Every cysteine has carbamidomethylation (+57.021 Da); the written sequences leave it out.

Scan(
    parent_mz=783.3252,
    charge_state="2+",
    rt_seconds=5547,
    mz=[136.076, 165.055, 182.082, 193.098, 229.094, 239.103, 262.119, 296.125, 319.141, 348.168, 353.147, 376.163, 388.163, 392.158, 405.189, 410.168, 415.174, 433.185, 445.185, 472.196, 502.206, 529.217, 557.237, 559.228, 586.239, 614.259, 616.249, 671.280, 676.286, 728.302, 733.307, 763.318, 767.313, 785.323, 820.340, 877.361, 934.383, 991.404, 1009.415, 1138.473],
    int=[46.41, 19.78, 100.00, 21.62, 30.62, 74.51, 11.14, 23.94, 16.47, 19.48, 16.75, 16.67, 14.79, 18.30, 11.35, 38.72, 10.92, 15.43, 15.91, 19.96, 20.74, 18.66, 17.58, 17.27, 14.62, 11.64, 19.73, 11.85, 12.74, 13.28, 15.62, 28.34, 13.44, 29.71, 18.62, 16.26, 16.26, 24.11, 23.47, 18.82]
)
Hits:
* GGFGSGGGGFGGGGFGGGGY 98%
Theoretical neutral mass: 1564.6331 Da | Matched intensity: 75% | Backbone bonds with an ion: 12 of 19 | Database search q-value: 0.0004 | Source protein: Keratin, type II cytoskeletal 1 (KRT1, P04264) | Position in protein: 120-139 | Species: Homo sapiens | Precursor neutral mass: 1564.636 Da | Residues whose order the peaks leave open: G1-F3, S5-F10
Matched peaks: 136.076 = imm. Y, 182.082 = y1, 229.094 = int. GGGG, 239.103 = y2, 262.119 = b3, 296.125 = y3, 319.141 = b4, 353.147 = y4, 388.163 = b5-H2O, 410.168 = y5, 445.185 = b6-H2O, 502.206 = b7-H2O, 557.237 = y6, 559.228 = b8-H2O, 614.259 = y7, 616.249 = b9-H2O, 671.280 = y8, 728.302 = y9, 763.318 = b10-H2O, 785.323 = y10, 820.340 = b11-H2O, 877.361 = b12-H2O, 934.383 = b13-H2O, 991.404 = b14-H2O, 1009.415 = b14, 1138.473 = b15-H2O

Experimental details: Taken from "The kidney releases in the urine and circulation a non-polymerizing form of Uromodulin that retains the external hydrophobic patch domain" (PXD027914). The biological source of the sample is Homo sapiens. Sample conditions: method: Orbitrap Fusion Lumos, chymotrypsin digest, EThcD. Digest: chymotrypsin. Spectra were acquired by HCD fragmentation.